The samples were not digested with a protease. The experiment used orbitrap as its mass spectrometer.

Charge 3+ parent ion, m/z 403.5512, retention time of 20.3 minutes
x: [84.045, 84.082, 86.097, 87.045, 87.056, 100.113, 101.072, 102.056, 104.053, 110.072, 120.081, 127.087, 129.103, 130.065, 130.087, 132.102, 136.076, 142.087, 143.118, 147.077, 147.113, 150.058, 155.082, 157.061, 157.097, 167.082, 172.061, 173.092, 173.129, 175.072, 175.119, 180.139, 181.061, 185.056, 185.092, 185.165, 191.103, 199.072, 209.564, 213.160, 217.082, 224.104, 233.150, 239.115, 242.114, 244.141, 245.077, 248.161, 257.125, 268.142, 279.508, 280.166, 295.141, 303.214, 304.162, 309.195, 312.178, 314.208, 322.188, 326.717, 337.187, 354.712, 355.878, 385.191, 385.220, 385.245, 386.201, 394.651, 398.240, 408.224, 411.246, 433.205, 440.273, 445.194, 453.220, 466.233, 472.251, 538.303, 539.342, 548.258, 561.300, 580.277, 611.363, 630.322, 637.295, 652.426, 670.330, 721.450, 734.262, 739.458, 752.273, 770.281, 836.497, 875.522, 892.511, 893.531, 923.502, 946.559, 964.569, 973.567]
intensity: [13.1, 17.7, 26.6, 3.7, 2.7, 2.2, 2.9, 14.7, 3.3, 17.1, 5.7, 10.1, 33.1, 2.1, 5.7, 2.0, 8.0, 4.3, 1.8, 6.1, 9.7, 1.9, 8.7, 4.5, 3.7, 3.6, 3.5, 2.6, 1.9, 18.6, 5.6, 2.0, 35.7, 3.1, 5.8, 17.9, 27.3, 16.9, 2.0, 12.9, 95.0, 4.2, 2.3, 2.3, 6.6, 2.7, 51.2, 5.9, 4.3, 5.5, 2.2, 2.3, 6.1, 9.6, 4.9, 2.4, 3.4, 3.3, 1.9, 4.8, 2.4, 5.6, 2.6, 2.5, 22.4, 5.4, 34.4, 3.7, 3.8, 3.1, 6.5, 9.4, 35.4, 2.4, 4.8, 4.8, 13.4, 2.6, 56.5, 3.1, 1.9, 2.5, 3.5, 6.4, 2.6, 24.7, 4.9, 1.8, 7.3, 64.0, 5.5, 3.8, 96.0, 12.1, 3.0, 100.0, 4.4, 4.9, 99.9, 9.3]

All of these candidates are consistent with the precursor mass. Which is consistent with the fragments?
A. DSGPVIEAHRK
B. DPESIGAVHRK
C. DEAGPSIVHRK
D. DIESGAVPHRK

Answer: C

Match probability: 0.99
Fragment assignments:
m/z 84.045: Imm-E-H2O
m/z 84.082: Imm-K-NH3
m/z 86.097: Imm-L/I
m/z 102.056: Imm-E
m/z 110.072: Imm-H
m/z 127.087: GP-CO internal
m/z 129.103: y1-H2O
m/z 130.087: y1-NH3
m/z 147.113: y1
m/z 155.082: GP internal
m/z 157.097: PS-CO internal
m/z 167.082: PS-H2O internal
m/z 185.092: PS internal
m/z 185.165: IV-CO internal
m/z 213.160: IV internal
m/z 217.082: a2
m/z 224.104: GPS-H2O internal
m/z 242.114: GPS internal
m/z 245.077: b2
m/z 303.214: y2
m/z 326.717: y5^2+
m/z 440.273: y3
m/z 538.303: y10-H2O^2+
m/z 539.342: y4
m/z 652.426: y5
m/z 721.450: y6-H2O
m/z 739.458: y6
m/z 875.522: y8-H2O
m/z 893.531: y8
m/z 946.559: y9-H2O
m/z 964.569: y9